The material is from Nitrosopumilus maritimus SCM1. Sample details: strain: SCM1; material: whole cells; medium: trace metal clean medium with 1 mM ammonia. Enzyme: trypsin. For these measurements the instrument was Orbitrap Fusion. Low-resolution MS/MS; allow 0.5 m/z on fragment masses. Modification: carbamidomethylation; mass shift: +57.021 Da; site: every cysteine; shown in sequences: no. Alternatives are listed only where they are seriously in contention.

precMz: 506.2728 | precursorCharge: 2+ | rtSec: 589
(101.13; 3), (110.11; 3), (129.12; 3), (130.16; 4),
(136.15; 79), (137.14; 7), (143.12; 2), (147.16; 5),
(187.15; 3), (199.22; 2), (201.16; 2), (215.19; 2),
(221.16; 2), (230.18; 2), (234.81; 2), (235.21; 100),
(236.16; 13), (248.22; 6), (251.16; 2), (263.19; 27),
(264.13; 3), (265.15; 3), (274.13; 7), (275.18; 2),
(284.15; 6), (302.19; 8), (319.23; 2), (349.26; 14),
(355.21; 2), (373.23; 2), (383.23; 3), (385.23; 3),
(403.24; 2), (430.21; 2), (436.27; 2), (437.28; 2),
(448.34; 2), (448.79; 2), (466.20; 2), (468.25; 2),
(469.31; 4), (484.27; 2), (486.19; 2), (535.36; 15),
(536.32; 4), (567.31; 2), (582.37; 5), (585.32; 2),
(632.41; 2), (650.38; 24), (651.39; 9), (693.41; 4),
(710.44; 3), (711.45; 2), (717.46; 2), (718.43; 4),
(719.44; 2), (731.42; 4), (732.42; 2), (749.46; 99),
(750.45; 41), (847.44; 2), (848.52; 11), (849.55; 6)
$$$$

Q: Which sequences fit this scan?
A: YVVDSVTTK
Probability: 0.99

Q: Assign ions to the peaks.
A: 129.12: y1-H2O | 130.16: y1-NH3 | 147.16: y1 | 230.18: y2-H2O | 235.21: a2 | 248.22: y2 | 263.19: b2 | 349.26: y3 | 535.36: y5 | 650.38: y6 | 651.39: y6 isotope | 731.42: y7-H2O | 749.46: y7 | 750.45: y7 isotope | 847.44: b8-H2O | 848.52: y8 | 849.55: y8 isotope

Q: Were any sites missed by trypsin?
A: No site was missed.